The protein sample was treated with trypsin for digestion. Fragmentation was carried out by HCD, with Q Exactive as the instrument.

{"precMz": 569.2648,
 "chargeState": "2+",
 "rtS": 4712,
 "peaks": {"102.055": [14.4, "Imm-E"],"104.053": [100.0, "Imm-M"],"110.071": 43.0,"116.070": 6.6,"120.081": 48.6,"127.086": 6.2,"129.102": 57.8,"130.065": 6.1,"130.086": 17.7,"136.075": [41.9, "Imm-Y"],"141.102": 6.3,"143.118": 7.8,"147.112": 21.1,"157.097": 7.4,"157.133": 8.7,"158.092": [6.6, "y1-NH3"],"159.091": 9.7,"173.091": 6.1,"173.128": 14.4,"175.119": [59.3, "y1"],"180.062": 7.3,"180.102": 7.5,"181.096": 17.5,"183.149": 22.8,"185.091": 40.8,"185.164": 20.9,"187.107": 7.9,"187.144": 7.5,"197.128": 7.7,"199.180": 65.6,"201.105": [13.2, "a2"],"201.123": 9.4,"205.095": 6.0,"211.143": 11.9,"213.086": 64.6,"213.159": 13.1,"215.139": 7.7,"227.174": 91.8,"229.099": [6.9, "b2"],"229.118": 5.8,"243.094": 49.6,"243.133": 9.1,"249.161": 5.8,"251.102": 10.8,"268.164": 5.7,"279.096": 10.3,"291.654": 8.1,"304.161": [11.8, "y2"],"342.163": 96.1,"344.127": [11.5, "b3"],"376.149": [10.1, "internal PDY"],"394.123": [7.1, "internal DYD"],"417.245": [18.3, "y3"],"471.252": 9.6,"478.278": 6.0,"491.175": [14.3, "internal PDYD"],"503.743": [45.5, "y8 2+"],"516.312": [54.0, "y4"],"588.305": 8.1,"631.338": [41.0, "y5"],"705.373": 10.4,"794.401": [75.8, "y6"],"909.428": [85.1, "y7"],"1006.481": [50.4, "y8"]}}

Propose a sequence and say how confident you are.
MPDYDVLER, 99%

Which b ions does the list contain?
b2 and b3.

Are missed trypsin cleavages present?
No missed cleavages.

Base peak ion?
At m/z 104.053 the ion is Imm-M, which denotes the immonium ion of methionine.

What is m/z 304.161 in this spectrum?
Peak at m/z 304.161, assigned y2: the last 2 residues (ER), charge 1+.